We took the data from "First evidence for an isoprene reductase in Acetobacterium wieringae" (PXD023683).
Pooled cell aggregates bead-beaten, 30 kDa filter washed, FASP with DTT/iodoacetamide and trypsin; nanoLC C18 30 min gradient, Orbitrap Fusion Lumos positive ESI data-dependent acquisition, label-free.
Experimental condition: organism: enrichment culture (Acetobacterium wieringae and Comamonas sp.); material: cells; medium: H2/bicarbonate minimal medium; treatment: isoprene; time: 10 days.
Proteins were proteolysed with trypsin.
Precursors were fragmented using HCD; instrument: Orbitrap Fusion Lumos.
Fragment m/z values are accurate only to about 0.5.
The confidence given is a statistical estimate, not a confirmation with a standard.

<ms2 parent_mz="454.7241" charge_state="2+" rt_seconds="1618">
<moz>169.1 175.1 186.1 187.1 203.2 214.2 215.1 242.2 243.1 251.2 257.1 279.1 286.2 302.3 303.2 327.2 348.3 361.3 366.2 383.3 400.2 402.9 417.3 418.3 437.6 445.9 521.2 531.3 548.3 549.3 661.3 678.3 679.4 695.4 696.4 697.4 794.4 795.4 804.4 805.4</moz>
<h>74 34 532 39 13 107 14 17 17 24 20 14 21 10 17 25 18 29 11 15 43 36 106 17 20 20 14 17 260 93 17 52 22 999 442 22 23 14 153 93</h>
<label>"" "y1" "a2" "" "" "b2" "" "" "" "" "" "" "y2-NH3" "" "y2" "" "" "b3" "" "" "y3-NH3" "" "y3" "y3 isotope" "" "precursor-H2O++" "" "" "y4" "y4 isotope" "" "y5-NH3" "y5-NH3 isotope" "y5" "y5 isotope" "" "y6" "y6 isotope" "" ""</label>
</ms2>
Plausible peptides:
1) NVFMNQR [0.99]
Modified residues: none; Elemental formula: C38H61N13O11S; Error: +0.2 ppm; Explained intensity: 81%; Cleavages seen: 6 of 6; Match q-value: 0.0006; Measured neutral mass: 907.434 Da; Residues the ladder does not order: none